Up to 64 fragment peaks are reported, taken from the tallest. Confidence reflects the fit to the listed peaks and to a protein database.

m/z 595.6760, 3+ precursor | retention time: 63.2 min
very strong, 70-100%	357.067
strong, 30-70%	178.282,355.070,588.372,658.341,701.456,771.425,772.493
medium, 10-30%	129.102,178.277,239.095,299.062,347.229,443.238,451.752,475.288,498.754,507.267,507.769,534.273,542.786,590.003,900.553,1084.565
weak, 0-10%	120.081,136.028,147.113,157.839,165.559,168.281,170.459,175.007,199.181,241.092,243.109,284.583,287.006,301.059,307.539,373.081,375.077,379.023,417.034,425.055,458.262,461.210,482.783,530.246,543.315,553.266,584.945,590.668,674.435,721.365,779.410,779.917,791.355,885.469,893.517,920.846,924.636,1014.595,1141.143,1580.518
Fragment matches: y1-18 at 129.102 | y1 at 147.113 | internal NQ at 243.109 | y3 at 347.229 | b8(2+) at 443.238 | y4-17 at 458.262 | y4 at 475.288 | b9-17(2+) at 498.754 | b9(2+) at 507.267 | b9(2+) isotope at 507.769 | b10-17(2+) at 534.273 | b10(2+) at 542.786 | b5 at 543.315 | y5 at 588.372 | precursor-17(3+) at 590.003 | b6 at 658.341 | y6 at 701.456 | b7 at 771.425 | y7 at 772.493 | b8 at 885.469 | y8 at 900.553 | y9 at 1014.595 | b10 at 1084.565
Candidate sequences:
- KLAETDLNQALIQSIK: 0.99
Calculated monoisotopic mass: 1784.0044 Da; Precursor mass error: +1.0 ppm; From protein: Bis(5'-nucleosyl)-tetraphosphatase, symmetrical (yqeK, P54456); Protein's organism: Bacillus subtilis

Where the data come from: Species sampled: Bacillus subtilis subsp. subtilis str. 168. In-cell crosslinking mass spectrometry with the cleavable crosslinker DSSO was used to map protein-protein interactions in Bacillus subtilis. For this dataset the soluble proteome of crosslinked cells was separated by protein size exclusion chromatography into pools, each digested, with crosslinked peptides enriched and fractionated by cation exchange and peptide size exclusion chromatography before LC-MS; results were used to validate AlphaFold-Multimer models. The sample: strain: 168; material: cells, soluble proteome; treatment: in-cell crosslinking with DSSO; extract: crosslinked peptides enriched by cation exchange and size exclusion chromatography. Proteins were cut into peptides with trypsin. The instrument was Orbitrap Fusion Lumos.